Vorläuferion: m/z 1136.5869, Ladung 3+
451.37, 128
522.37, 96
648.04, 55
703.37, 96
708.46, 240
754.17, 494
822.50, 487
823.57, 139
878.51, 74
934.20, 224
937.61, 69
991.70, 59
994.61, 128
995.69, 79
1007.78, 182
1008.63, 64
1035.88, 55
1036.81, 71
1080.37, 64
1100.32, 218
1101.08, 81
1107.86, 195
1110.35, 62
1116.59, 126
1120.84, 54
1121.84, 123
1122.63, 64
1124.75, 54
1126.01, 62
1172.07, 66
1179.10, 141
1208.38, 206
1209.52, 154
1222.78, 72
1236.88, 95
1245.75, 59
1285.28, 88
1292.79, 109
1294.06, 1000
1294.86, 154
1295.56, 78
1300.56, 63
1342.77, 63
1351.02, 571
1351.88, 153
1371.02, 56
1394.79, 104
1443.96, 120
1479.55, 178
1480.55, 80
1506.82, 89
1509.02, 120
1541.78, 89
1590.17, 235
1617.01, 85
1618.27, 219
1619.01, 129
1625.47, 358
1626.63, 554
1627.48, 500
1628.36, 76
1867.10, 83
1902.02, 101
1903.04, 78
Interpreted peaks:
1294.06 → b_22^2
1351.02 → b_23^2
754.17 → b_11^2
822.50 → y_4
708.46 → y_3
934.20 → b_14^2
1100.32 → b_17^2
1007.78 → b_15^2
1479.55 → b_25^2
823.57 → y_4 13C
451.37 → y_1
994.61 → y_6
1443.96 → b_24^2
1509.02 → y_25^2
1394.79 → y_11
1902.02 → y_15
522.37 → y_2
1541.78 → y_12
1506.82 → b_11
1867.10 → b_14
995.69 → y_6 13C
1903.04 → y_15 13C
878.51 → b_6
937.61 → y_5
1172.07 → b_19^2
991.70 → b_7
648.04 → b_9^2
Shortlist:
* (tmtpro)-SGPFGQIFRPDNFVFGQSGAGN(deam)NWAK(tmtpro) (confidence 60%)
* (tmtpro)-SGPFGQIFRPDNFVFGQSGAGNN(deam)WAK(tmtpro) (confidence 40%)
These differ only in where the modification sits.
Neutral mass: 3406.739 Da

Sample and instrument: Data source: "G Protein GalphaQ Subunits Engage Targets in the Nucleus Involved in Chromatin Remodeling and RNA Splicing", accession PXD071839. The sample was taken from Homo sapiens. The sample: strain: HEK293A; material: cells; extract: streptavidin pulldown of biotinylated proteins; multiplexed conditions: Galphaq(Q209L)-TurboID, Galphaq(wild type)-TurboID, TurboID-CaaX control. Proteins were digested with trypsin. Fragmentation was carried out by CID, with Orbitrap Fusion as the instrument. Expect fragment mass errors of up to 0.5 m/z.